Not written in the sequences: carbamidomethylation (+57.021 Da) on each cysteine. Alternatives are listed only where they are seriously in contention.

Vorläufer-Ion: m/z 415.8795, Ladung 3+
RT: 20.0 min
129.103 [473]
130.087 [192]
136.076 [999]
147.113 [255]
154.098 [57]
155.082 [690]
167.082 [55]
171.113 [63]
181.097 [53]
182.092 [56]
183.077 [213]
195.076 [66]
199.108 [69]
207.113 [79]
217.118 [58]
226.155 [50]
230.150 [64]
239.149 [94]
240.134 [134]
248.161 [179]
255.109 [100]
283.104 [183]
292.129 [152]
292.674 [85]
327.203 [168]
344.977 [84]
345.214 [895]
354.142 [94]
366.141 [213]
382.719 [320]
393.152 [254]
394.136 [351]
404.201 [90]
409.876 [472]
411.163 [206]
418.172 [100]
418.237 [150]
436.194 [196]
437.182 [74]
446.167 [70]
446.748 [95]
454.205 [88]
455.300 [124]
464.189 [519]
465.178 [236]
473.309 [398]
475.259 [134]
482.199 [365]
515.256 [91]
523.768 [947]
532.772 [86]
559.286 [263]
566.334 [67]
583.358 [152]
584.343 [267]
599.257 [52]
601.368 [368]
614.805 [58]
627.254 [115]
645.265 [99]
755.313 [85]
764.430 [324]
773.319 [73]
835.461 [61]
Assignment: (pyro)-QANGGAYQKPTK [almost certain]
Mass error: +1.4 ppm; Share of listed intensity explained: 84%; Backbone bonds with an ion: 10 of 11; Protein match: Syndecan-1 (SDC1, P18827); Residues: 293-304; Measured neutral mass: 1244.617 Da; Residues whose order the peaks leave open: Q1-A2
Explained peaks: 129.103 = y1-H2O, 130.087 = y1-NH3, 136.076 = immonium Y, 147.113 = y1, 155.082 = a2, 171.113 = PT-CO internal, 181.097 = PT-H2O internal, 183.077 = b2, 199.108 = PT internal, 226.155 = KP internal, 230.150 = y2-H2O, 248.161 = y2, 292.129 = YQ internal, 292.674 = y5-NH3^2, 327.203 = y3-H2O, 345.214 = y3, 354.142 = b4, 382.719 = y6^2, 393.152 = b5-H2O, 394.136 = b5-NH3, 409.876 = parent-H2O^3, 411.163 = b5, 418.237 = y7^2, 446.748 = y8^2, 454.205 = a6, 455.300 = y4-H2O, 464.189 = b6-H2O, 465.178 = b6-NH3, 473.309 = y4, 475.259 = y9^2, 482.199 = b6, 523.768 = y10-NH3^2, 559.286 = y11-NH3^2, 583.358 = y5-H2O, 584.343 = y5-NH3, 601.368 = y5, 627.254 = b7-H2O, 645.265 = b7, 755.313 = b8-H2O, 764.430 = y6, 773.319 = b8, 835.461 = y7

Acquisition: The biological source of the sample is Homo sapiens. Protease: trypsin. Fragmentation method: HCD.